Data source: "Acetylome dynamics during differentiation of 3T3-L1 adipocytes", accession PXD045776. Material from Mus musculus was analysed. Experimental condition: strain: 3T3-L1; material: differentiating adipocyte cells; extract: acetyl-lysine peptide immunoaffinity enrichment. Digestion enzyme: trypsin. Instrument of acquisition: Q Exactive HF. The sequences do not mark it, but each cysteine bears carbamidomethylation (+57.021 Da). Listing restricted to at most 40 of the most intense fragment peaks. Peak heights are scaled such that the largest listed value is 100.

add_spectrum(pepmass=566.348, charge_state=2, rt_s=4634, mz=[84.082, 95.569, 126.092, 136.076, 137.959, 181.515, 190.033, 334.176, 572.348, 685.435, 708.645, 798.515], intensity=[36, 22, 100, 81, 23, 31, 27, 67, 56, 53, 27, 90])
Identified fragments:
y6 572.348
y7 685.435
y8 798.515
b2 334.176
imm K(ac)-NH3 126.092
imm Y 136.076
Match: YK[Acetyl]LLGGLAVR
Estimated probability: 0.90
Elemental formula: C53H90N14O13
Theoretical neutral mass: 1130.6812 Da
Bonds covered: 3 of 9
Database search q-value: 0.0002
Source protein: Small ribosomal subunit protein uS3 (Rps3, P62908)
Position in protein: 107-116
Neutral mass: 1130.681 Da